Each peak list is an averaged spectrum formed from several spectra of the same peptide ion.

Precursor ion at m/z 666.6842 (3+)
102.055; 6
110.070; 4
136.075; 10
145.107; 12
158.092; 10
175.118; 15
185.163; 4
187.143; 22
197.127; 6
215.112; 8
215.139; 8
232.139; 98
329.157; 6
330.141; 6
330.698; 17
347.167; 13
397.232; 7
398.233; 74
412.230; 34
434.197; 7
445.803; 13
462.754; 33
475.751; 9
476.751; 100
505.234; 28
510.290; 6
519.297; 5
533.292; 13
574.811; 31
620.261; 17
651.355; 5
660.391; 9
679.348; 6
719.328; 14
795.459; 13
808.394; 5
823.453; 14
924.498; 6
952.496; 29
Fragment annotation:
- y1 +R, 175.12
- y2 +G, 232.14
- y3 +N[Deamidated], 347.17
- y4 +S, 434.20
- y5 +A, 505.23
- y6 +D, 620.26
- y7 +V, 719.33
- b4, 660.39
- b4^2, 330.70
- b5 +Y, 823.45
- b5^2, 412.23
- b6 +E, 952.50
- b6^2, 476.75
- b7^2 +I, 533.29
- y1-NH3, 158.09
- y2-NH3, 215.11
- y3-H2O, 329.16
- y3-NH3, 330.14
- b8-H2O^2, 574.81
- a5, 795.46
- a6, 924.50
- internal IT-CO, 187.14
- internal IT-H2O, 197.13
- internal IT, 215.14
- imm E, 102.06
- imm Y, 136.08
- intact tag, 145.11
Likeliest peptide: [iTRAQ4plex]-EK[iTRAQ4plex]GGYEITIVDASN[Deamidated]GR (near certain)
Modifications: an iTRAQ 4-plex tag on the N-terminus, an iTRAQ 4-plex tag on K2 and deamidation on N14
Calculated mass: 1997.0309 Da
Share of listed intensity explained: 76%
Backbone bonds with an ion: 11 of 15
From protein: Cytochrome f (petA, P56771)
Order not fixed by the main ion series: E1-G4, T8-I9

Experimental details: The origin of the sample is Arabidopsis thaliana. Precursor fragmentation: HCD.